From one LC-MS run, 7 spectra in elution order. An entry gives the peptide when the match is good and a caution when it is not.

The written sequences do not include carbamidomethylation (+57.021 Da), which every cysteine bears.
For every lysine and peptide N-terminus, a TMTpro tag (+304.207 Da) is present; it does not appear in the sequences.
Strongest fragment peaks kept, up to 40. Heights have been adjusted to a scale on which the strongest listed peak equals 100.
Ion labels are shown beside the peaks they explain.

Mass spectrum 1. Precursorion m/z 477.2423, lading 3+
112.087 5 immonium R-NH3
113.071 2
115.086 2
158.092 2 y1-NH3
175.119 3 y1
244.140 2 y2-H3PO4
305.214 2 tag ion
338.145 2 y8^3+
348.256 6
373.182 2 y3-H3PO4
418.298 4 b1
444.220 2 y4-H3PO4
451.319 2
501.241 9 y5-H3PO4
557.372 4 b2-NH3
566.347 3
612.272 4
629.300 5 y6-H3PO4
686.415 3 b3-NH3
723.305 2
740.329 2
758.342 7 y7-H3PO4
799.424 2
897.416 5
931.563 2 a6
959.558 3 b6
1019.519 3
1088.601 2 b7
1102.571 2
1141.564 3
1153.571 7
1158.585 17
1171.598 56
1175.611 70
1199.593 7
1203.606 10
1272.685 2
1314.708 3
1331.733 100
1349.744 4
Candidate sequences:
1) LREQGAES(+79.97)R - 0.90
Mods: phosphorylation on S8 | Formula: C49[13C]7H98N17[15N]2O22P | Protein: Lamina-associated polypeptide 2, isoform beta (Tmpo, Q62733)

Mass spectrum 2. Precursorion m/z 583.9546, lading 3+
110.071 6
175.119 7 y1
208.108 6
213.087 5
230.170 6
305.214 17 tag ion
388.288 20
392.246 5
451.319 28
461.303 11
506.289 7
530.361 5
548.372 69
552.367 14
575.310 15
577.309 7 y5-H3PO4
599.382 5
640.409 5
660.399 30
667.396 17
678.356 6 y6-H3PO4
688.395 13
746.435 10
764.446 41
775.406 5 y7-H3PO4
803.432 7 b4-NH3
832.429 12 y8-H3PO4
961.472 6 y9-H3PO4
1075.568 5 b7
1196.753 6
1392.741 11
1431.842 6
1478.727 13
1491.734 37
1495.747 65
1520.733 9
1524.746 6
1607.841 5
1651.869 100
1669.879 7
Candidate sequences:
1) RTEEGPTLS(+79.97)YGR - 0.90
Mods: phosphorylation on S9 | Formula: C65[13C]7H118N19[15N]2O27P

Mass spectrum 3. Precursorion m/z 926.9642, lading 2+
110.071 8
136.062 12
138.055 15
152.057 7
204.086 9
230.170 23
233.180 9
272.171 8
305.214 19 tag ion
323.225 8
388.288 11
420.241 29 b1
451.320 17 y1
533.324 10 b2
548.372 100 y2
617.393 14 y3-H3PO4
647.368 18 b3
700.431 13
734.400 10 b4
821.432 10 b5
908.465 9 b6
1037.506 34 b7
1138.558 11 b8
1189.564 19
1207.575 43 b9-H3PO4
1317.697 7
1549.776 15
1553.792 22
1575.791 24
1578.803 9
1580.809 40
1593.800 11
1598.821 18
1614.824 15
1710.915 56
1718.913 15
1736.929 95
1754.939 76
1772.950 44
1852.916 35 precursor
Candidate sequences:
1) DLNSSSETS(+79.97)PK - 0.99
Mods: phosphorylation on S9 | Formula: C62[13C]14H128N15[15N]4O31P | Protein: VRK serine/threonine kinase 3 (Vrk3, F7F2H0)

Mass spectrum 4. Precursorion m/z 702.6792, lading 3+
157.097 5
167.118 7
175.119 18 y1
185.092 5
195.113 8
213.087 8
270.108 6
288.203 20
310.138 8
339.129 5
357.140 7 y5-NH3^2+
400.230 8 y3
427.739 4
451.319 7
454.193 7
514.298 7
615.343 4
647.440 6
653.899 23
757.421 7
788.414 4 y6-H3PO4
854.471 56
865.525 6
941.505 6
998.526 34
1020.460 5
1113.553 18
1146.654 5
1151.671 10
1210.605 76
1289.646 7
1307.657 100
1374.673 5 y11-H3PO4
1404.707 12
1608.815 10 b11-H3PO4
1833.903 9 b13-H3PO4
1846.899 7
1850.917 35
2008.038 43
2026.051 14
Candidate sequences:
1) SLETELQDRYS(+79.97)PQR - 0.70
2) S(+79.97)LETELQDRYSPQR - 0.10
3) SLET(+79.97)ELQDRYSPQR - 0.10
The site of the modification is ambiguous.
Protein: RIKEN cDNA A630001G21 gene like (A630001G21Rikl, D4ACI5)

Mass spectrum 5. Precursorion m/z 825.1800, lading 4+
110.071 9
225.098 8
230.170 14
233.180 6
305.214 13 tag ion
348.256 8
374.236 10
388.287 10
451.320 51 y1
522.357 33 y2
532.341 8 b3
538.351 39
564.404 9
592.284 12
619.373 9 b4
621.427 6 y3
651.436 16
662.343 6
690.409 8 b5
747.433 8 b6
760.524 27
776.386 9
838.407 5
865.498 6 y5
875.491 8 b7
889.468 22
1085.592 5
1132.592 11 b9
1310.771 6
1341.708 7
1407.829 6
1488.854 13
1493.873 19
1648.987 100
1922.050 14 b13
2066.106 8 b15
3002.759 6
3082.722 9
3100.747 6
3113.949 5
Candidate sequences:
1) GAVSAGQQELDKESGTS(+79.97)VDEVAK - 0.60
2) GAVSAGQQELDKESGT(+79.97)SVDEVAK - 0.25
3) GAVSAGQQELDKES(+79.97)GTSVDEVAK - 0.15
The site of the modification is ambiguous.

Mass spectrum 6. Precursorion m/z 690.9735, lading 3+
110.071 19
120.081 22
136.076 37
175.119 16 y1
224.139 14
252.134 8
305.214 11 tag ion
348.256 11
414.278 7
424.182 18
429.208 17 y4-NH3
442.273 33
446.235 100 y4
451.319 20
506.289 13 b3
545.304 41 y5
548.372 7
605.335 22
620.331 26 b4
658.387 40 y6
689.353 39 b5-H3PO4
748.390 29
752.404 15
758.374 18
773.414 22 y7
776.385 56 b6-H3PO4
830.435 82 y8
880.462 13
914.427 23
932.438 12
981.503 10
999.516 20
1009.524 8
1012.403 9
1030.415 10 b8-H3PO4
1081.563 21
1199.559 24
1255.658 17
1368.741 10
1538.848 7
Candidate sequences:
1) SGGNS(+79.97)SSS(+79.97)LGDIVPSSR - 0.45
2) SGGNS(+79.97)SS(+79.97)SLGDIVPSSR - 0.25
3) SGGNSS(+79.97)SS(+79.97)LGDIVPSSR - 0.10
4) SGGNSSS(+79.97)S(+79.97)LGDIVPSSR - 0.05
The site of the modification is ambiguous.
Protein: Voltage-dependent L-type calcium channel subunit beta-2 (Cacnb2, Q8VGC3)

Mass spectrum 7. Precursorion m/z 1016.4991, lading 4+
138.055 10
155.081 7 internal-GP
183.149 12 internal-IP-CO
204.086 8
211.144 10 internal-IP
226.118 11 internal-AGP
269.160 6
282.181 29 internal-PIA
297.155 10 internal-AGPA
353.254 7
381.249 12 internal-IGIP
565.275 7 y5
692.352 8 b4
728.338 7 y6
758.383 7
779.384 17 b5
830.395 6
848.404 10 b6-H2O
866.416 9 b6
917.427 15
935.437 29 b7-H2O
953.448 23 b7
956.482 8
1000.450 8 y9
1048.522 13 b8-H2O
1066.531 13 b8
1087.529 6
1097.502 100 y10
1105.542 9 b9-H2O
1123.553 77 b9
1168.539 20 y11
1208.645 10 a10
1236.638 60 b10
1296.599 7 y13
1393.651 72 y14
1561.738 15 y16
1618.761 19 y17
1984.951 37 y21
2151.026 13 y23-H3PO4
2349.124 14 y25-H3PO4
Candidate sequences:
1) ENSGSSSIGIPIAVPTPS(+79.97)PPTAGPAPGAAPGSQYGTMTR - 0.80
2) ENSGSSSIGIPIAVPT(+79.97)PSPPTAGPAPGAAPGSQYGTMTR - 0.15
The site of the modification is ambiguous.
Protein: Abl-interactor 1 (Abi1, A0A8L2UQ93)

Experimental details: Taxonomy: Rattus norvegicus. Sample conditions: material: hippocampus; time: aged (70 weeks old at start); extract: phosphopeptide enrichment; tmt mix: ethanol gavage and water gavage rats; fraction: 4. Peptides were produced with trypsin as the protease. Spectra were acquired on Q Exactive HF.